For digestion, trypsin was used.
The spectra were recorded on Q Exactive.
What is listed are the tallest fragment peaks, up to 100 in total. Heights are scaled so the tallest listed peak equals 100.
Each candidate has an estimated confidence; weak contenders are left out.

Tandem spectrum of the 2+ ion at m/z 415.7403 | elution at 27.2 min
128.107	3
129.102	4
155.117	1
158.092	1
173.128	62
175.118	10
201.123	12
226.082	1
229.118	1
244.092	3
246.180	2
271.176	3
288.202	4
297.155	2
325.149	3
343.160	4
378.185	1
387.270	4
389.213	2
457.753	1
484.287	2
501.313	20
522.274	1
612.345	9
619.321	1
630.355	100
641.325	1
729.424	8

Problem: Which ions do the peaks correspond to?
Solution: 175.118 is y1+ | 288.202 is y2+ | 387.270 is y3+ | 501.313 is y4+ | 630.355 is y5+ | 729.424 is y6+ | 201.123 is b2+ | 158.092 is y1-NH3+ | 271.176 is y2-NH3+ | 484.287 is y4-NH3+ | 612.345 is y5-H2O+ | 173.128 is a2+ | 226.082 is int(EN-H2O) | 229.118 is int(VE) | 244.092 is int(EN) | 325.149 is int(VEN-H2O) | 343.160 is int(VEN)

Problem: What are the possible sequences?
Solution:
* TVENVLR, high

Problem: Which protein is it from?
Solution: Aldehyde-alcohol dehydrogenase (adhE, A0A811I4C6), residues 505 to 511; number of other genes with the same peptide: 5.

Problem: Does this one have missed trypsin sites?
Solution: Count: 0.

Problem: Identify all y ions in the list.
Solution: y1, y2, y3, y4, y5 and y6.